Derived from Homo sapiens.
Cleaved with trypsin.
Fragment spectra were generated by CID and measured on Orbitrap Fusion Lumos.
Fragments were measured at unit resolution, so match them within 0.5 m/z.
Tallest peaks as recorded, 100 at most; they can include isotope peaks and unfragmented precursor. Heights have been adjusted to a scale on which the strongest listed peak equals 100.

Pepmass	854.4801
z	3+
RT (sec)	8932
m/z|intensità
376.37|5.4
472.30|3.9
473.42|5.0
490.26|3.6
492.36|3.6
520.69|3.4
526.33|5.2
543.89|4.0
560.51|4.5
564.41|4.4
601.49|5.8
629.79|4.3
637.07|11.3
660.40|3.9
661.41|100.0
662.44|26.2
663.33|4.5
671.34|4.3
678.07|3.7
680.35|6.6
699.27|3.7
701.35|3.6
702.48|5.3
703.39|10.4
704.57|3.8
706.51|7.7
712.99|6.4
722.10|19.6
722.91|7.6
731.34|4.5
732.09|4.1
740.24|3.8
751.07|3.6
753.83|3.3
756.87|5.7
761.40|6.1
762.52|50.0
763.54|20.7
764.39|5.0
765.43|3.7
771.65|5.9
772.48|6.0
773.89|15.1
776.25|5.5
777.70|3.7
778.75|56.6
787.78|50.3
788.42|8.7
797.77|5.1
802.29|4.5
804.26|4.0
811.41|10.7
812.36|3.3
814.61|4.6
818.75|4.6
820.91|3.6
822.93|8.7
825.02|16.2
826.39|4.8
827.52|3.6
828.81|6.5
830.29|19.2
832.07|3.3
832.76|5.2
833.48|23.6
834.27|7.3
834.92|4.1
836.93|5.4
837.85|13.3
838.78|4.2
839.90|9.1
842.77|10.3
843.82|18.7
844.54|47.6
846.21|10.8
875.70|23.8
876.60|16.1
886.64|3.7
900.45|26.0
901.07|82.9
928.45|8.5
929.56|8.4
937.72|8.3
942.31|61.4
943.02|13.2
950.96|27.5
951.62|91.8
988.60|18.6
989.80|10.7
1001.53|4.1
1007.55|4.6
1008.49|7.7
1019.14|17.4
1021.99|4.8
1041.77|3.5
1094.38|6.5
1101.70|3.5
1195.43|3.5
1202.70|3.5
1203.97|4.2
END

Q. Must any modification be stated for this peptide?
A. The answer is yes: a TMT 6/10/11-plex tag on the N-terminus and a TMT 6/10/11-plex tag on K19.

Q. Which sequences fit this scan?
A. [TMT6plex]-SLLYDHENASTLILTPTSK[TMT6plex], 0.99

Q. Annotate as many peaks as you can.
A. 376.37 -> y1; 564.41 -> y3; 637.07 -> b9^2; 661.41 -> y4; 662.44 -> y4 isotope; 706.51 -> b4; 722.10 -> b11-H2O^2; 762.52 -> y5; 763.54 -> y5 isotope; 787.78 -> b12^2; 843.82 -> b13^2; 875.70 -> y6; 876.60 -> y6 isotope; 900.45 -> b14^2; 928.45 -> y15^2; 942.31 -> b15-H2O^2; 950.96 -> b15^2; 988.60 -> y7; 989.80 -> y7 isotope; 1101.70 -> y8; 1202.70 -> y9

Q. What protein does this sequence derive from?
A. Breast cancer type 2 susceptibility protein (BRCA2, P51587), residues 758 to 776.